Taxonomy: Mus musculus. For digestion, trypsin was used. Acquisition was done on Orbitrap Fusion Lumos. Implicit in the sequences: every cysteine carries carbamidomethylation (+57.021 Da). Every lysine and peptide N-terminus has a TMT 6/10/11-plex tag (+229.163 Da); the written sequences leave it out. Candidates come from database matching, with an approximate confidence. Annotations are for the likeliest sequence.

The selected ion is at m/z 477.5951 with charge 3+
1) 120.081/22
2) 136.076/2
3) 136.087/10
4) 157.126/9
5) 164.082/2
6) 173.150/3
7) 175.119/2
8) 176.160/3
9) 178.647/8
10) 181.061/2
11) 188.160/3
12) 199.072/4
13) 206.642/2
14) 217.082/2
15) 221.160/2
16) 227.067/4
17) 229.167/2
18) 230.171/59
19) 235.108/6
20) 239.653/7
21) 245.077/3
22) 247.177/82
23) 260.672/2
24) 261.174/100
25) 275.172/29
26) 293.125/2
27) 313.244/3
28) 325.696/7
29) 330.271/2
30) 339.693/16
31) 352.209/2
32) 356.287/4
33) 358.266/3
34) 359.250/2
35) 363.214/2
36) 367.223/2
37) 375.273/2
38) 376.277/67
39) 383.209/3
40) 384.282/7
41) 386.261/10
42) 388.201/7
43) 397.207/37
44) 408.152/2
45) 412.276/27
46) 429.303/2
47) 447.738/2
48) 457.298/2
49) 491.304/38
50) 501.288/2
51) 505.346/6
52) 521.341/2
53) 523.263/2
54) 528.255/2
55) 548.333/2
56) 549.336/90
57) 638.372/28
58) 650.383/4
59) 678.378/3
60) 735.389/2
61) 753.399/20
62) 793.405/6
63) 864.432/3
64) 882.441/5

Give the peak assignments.
immonium F 120.081, immonium Y 136.076, int EN(+0.98)-CO 217.082, int EN(+0.98)-H2O 227.067, cleaved tag 230.171, int EN(+0.98) 245.077, b2 2+ 275.172, b3 2+ 339.693, y1-H2O 358.266, y1-NH3 359.250, y1 376.277, b4-H2O 2+ 388.201, b4 2+ 397.207, y2 491.304, a2 521.341, b6 2+ 528.255, b2 549.336, y3 638.372, a3 650.383, b3 678.378, y4-H2O 735.389, y4 753.399, b4 793.405, y5-H2O 864.432, y5 882.441

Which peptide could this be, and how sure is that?
YREN(+0.98)FDK
How sure: 98%

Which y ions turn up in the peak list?
y1, y2, y3, y4 and y5.